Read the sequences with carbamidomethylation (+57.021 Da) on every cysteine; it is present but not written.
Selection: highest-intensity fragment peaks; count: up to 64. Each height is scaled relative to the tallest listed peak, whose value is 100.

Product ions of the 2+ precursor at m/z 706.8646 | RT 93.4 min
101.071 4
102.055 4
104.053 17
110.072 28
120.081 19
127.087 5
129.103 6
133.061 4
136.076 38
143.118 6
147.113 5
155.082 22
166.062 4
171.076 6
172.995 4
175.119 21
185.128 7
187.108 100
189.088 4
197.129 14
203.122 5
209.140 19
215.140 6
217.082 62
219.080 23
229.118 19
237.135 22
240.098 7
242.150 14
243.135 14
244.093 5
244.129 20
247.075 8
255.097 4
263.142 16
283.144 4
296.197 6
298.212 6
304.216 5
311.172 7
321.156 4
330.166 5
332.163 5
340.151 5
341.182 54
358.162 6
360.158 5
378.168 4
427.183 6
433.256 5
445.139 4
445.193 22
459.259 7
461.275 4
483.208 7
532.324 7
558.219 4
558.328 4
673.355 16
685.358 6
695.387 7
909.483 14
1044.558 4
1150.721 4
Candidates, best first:
  HVPVVYVDYPGPA (99%)
Elemental formula: C68H97N15O18 | Matched intensity: 45% | Protein match: Cytoplasmic dynein 1 heavy chain 1 (DYNC1H1, Q14204) | Location: 2730-2742
Assignments:
110.07 → immonium H
136.08 → immonium Y
187.11 → y(2)+
209.14 → a(2)+
237.14 → b(2)+
244.13 → y(3)+
296.20 → internal-VPV
341.18 → y(4)+
378.17 → internal-YVD
433.26 → b(4)+
459.26 → internal-PVVY
461.28 → internal-VVYV
532.32 → b(5)+
558.33 → internal-PVVYV
673.36 → internal-PVVYVD
695.39 → b(6)+
909.48 → b(8)+

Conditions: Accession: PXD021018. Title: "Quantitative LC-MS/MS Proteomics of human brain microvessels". Sample origin: Homo sapiens. Conditions of this sample: material: brain microvessels; extract: tryptic peptides (FASP). Digestion: trypsin. These are HCD spectra acquired on Q Exactive HF.